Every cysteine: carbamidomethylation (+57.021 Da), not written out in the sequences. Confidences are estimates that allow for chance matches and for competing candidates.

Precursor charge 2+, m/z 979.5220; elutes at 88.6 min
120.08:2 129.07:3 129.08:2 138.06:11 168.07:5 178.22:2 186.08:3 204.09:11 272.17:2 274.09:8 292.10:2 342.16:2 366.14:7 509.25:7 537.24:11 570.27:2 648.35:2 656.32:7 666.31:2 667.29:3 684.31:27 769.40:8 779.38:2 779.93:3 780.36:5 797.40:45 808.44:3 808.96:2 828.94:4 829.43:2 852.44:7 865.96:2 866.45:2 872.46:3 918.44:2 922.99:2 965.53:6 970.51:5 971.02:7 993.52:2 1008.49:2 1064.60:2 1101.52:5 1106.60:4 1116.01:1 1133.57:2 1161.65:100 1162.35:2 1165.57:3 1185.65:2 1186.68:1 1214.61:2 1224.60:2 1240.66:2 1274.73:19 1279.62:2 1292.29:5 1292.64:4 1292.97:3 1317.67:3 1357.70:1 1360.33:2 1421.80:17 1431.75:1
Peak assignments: 272.17 -> y2 +PR, 648.35 -> y6, 852.44 -> y8 +GF, 965.53 -> y9 +L, 1064.60 -> y10 +V, 1161.65 -> y11 +P, 1274.73 -> y12 +I, 1421.80 -> y13 +F, 779.93 -> y14++ +H, 808.44 -> y15++ +G, 865.96 -> y16++ +D, 922.99 -> y17++ +N, 537.24 -> b5, 684.31 -> b6 +F, 797.40 -> b7 +I, 993.52 -> b9 +PV, 1106.60 -> b10 +L, 667.29 -> b6-NH3, 779.38 -> b7-H2O, 509.25 -> a5, 656.32 -> a6, 769.40 -> a7, 970.51 -> precursor-H2O++, 342.16 -> int GHF, 120.08 -> Imm-F, 866.45 -> y16++ M+1, 971.02 -> precursor-H2O++ M+1
Best candidate: LNDGHFIPVLGFGTFAPR
Match probability: 0.99
Molecular formula: C93H136N24O23; Precursor error: +4.3 ppm; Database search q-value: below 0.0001; Measured neutral mass: 1957.029 Da

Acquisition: enzyme=trypsin. Instrument: Orbitrap Fusion Lumos (fragmentation by HCD).